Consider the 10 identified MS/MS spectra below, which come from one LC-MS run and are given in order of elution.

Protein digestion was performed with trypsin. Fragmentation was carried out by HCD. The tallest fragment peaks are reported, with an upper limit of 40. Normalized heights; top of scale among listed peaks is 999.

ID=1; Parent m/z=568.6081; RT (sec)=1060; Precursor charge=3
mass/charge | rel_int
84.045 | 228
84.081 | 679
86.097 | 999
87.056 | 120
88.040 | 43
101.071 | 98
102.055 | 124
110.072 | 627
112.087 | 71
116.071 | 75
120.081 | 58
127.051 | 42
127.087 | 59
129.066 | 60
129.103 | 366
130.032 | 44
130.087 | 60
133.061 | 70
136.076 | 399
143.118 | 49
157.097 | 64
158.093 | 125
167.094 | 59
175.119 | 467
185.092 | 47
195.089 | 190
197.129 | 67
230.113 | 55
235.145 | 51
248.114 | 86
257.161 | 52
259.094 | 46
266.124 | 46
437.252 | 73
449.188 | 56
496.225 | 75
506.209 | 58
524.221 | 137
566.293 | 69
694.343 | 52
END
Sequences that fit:
  HGASGGGIGNTTQEYVR - highly likely, 90%
Explained peaks: {"imm(E-H2O)": 84.045, "imm(L/I)": 86.097, "imm(N)": 87.056, "imm(Q)": 101.071, "imm(E)": 102.055, "imm(H)": 110.072, "imm(R-NH3)": 112.087, "int GA": 129.066, "imm(Y)": 136.076, "y1-NH3": 158.093, "a2": 167.094, "y1": 175.119, "b2": 195.089, "int TQ": 230.113, "b3-H2O": 248.114, "y2-NH3": 257.161, "b3": 266.124, "y3": 437.252, "b6-H2O": 449.188, "a7": 496.225, "b7-H2O": 506.209, "b7": 524.221, "y4": 566.293, "y5": 694.343}

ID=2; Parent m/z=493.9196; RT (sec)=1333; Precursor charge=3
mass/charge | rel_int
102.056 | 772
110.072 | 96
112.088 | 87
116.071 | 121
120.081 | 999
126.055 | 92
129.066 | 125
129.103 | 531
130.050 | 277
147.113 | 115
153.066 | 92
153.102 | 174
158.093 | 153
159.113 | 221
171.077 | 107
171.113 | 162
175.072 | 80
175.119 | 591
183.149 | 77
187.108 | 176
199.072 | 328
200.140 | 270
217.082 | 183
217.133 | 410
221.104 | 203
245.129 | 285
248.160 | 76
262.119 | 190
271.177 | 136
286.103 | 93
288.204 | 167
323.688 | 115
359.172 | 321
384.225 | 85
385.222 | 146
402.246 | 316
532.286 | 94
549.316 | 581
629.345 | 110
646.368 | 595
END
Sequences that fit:
  KSVSSESEPFNLR - highly likely, 90%
Explained peaks: {"imm(E)": 102.056, "imm(R-NH3)": 112.088, "imm(F)": 120.081, "y1-NH3": 158.093, "int SV-CO": 159.113, "int SS": 175.072, "y1": 175.119, "int SV": 187.108, "int SE-H2O": 199.072, "int SE": 217.082, "int PF-CO": 217.133, "int PF": 245.129, "int FN": 262.119, "y2-NH3": 271.177, "y2": 288.204, "y5²⁺": 323.688, "int PFN": 359.172, "b4-H2O": 384.225, "y3-NH3": 385.222, "y3": 402.246, "y4-NH3": 532.286, "y4": 549.316, "y5-NH3": 629.345, "y5": 646.368}

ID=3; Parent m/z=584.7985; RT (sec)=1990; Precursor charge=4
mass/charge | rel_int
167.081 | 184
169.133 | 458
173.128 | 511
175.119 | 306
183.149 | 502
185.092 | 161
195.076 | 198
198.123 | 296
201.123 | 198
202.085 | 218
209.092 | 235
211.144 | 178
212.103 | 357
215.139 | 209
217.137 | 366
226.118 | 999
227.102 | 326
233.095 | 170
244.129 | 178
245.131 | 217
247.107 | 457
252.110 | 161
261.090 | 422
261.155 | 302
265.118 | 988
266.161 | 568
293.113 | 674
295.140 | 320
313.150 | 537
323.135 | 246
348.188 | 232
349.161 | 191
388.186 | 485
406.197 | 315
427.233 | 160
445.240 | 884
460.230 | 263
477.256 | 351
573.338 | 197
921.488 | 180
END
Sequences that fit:
  EYLMEPLPQSINPNHKPSNK - highly likely, 90%
Explained peaks: {"y2-NH3": 244.129, "y2": 261.155, "a2": 265.118, "b2": 293.113, "int PQS-H2O": 295.140, "int PQS": 313.150, "y3": 348.188, "int PNH": 349.161, "b3-H2O": 388.186, "b3": 406.197, "y4-H2O": 427.233, "y4": 445.240, "int PNHK": 477.256, "y5": 573.338, "y8": 921.488}

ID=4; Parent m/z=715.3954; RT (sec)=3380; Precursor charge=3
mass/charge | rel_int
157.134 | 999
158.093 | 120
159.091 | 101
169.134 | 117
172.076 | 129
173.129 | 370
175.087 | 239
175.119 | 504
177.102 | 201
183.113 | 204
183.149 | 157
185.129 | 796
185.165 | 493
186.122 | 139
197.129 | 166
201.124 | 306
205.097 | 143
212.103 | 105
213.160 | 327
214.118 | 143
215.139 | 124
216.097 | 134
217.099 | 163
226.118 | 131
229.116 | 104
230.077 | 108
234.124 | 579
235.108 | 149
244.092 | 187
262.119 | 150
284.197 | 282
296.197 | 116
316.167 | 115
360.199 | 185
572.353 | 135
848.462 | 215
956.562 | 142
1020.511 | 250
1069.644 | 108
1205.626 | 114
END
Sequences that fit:
  AIVIVTVNEGKGDFELVGQR - highly likely, 90%
Explained peaks: {"a2": 157.134, "y1-NH3": 158.093, "y1": 175.119, "b2": 185.129, "b3": 284.197, "y3": 360.199, "y5": 572.353, "y7": 848.462, "y9": 1020.511, "y11": 1205.626}

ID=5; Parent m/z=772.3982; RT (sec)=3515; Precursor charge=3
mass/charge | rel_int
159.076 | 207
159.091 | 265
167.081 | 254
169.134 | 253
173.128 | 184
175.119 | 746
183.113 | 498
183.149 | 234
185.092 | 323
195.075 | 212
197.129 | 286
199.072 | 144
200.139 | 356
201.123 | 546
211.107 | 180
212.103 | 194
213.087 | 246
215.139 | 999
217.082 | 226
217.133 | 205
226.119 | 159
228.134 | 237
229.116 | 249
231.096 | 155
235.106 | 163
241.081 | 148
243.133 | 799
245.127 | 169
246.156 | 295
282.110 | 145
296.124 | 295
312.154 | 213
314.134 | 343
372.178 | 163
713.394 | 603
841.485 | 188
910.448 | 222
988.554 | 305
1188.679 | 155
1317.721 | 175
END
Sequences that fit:
  LEEVDPSEVETVFKPLGAEAR - highly likely, 90%
Explained peaks: {"y1": 175.119, "a2": 215.139, "b2": 243.133, "y2": 246.156, "int PSE-H2O": 296.124, "int VDP": 312.154, "int PSE": 314.134, "b3": 372.178, "y7": 713.394, "y8": 841.485, "y9": 988.554, "y11": 1188.679, "y12": 1317.721}

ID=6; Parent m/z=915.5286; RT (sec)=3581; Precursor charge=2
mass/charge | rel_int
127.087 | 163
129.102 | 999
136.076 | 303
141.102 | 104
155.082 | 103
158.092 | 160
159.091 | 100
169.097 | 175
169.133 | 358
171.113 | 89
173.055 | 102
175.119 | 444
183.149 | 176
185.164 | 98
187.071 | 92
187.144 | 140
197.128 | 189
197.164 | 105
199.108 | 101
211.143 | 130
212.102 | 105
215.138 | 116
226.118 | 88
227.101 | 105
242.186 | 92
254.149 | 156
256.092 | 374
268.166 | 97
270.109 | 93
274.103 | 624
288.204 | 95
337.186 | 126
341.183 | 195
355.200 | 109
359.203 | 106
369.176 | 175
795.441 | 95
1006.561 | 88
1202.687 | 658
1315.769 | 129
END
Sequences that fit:
  GDTIKLPVGTIAYLVNR - highly likely, 85%
  GDTIKLPAGTIVYLVNR - less likely, 5%
Explained peaks (first sequence): {"imm(Y)": 136.076, "y1-NH3": 158.092, "b2": 173.055, "y1": 175.119, "int PVG": 254.149, "b3-H2O": 256.092, "b3": 274.103, "int PVGT": 355.200, "b4-H2O": 369.176, "y9": 1006.561, "y11": 1202.687, "y12": 1315.769}

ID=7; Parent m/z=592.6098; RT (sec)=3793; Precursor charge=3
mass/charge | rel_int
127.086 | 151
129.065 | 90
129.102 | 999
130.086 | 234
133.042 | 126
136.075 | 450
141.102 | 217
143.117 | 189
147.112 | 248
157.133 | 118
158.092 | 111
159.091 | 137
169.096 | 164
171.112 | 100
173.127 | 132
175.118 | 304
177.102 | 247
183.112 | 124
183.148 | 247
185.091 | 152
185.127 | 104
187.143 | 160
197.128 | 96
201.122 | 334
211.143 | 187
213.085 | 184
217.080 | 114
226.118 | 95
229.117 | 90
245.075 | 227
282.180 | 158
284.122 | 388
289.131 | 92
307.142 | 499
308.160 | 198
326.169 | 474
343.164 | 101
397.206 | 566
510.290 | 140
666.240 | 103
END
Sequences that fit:
  DPLAIPADLGFDEDC(+57.02)K - highly likely, 90%
Explained peaks: {"y1-H2O": 129.102, "y1-NH3": 130.086, "imm(C(cam))": 133.042, "y1": 147.112, "a2": 185.091, "b2": 213.085, "int PLA": 282.180, "int PAD": 284.122, "y2-H2O": 289.131, "y2": 307.142, "b3-H2O": 308.160, "b3": 326.169, "b4": 397.206, "b5": 510.290, "y5": 666.240}

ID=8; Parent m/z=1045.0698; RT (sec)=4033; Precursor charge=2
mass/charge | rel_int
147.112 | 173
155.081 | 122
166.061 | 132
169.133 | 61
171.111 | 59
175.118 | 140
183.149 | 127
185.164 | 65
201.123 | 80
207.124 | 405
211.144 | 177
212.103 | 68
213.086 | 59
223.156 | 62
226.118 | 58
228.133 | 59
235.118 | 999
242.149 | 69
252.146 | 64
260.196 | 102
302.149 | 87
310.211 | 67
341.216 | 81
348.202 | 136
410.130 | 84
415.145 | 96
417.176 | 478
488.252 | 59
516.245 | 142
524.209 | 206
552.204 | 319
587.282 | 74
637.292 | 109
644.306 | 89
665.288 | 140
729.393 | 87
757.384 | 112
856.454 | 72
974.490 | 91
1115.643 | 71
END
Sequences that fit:
  DSDPHLPIVPGFDVAGIVIK - highly likely, 90%
Explained peaks: {"y1": 147.112, "y2": 260.196, "b4": 415.145, "a5": 524.209, "b5": 552.204, "a6": 637.292, "b6": 665.288, "b9": 974.490, "y11": 1115.643}

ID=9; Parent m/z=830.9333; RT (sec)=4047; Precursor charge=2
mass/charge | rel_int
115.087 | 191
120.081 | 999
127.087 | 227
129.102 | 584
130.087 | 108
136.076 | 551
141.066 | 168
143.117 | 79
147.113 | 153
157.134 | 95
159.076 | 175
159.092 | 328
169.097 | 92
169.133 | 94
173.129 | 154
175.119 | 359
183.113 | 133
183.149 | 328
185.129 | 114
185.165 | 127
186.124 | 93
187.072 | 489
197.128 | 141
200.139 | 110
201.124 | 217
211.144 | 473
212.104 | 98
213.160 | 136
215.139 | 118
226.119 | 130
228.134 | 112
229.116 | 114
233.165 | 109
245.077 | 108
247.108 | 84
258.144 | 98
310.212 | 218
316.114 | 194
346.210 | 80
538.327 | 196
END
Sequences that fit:
  ADEYWPLVLDIAQK - highly likely, 90%
Explained peaks: {"y1-H2O": 129.102, "y1-NH3": 130.087, "imm(Y)": 136.076, "y1": 147.113, "a2": 159.076, "imm(W)": 159.092, "b2": 187.072, "y2-NH3": 258.144, "int PLV": 310.212, "b3": 316.114, "y3": 346.210, "int PLVLD": 538.327}

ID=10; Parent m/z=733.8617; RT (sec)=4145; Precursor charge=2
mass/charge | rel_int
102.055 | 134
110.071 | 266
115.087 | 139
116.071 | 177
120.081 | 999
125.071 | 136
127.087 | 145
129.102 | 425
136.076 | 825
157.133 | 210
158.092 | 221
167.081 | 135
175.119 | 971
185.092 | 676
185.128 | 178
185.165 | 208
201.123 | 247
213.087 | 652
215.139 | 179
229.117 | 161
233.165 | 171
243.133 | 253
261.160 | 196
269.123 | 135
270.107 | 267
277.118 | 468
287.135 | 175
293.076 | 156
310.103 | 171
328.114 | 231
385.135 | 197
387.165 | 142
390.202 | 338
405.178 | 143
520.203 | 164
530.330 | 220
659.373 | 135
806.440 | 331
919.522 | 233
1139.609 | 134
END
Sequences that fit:
  DPDGYIFEILER - almost certain, 99%
Explained peaks: {"imm(E)": 102.055, "imm(F)": 120.081, "imm(Y)": 136.076, "y1-NH3": 158.092, "y1": 175.119, "a2": 185.092, "b2": 213.087, "int EI-CO": 215.139, "int IF-CO": 233.165, "int EI": 243.133, "int IF": 261.160, "int PDG": 270.107, "int FE": 277.118, "y2-NH3": 287.135, "b3-H2O": 310.103, "b3": 328.114, "b4": 385.135, "int IFE": 390.202, "y4": 530.330, "y5": 659.373, "y6": 806.440, "y7": 919.522, "y9": 1139.609}